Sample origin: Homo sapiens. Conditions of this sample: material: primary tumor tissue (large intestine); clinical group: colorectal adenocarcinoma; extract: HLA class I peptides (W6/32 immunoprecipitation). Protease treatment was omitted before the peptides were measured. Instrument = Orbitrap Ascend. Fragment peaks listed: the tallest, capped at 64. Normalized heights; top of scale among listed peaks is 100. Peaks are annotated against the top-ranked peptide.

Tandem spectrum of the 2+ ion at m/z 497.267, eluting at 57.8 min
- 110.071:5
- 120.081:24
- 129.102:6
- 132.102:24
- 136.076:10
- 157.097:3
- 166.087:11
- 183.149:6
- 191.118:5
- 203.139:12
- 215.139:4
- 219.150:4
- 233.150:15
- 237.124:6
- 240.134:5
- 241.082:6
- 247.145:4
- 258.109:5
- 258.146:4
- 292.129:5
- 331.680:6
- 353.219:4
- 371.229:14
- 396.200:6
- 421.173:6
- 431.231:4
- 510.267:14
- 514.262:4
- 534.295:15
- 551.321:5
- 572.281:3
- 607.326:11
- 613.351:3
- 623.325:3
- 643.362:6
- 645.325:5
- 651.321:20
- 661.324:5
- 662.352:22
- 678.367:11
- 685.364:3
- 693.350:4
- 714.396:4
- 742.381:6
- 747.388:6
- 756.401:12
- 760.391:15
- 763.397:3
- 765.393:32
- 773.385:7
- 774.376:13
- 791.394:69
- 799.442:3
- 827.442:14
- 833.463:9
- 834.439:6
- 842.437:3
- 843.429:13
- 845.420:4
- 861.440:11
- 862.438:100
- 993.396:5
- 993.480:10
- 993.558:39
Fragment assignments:
y1 +L 132.102
y2 +A 203.139
b2 +KE 258.146
b3 +I 371.229
b4 +Y 534.295
b5 +Q 662.352
b5^2 331.680
b6 +E 791.394
b6^2 396.200
b7 +A 862.438
b2-H2O 240.134
b3-H2O 353.219
b5-NH3 645.325
b6-H2O 773.385
b6-NH3 774.376
a6 763.397
a7 834.439
QE internal 258.109
YQ internal 292.129
YQE internal 421.173
Imm-Y 136.076
Interpretation: KEIYQEAL
Match confidence: 0.99
Next best: none in contention
Mods: none; Molecular formula: C45H72N10O15; Calculated mass: 992.5179 Da; Intensity explained: 47%; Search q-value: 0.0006; Species: Homo sapiens; Order not fixed by the main ion series: K1-E2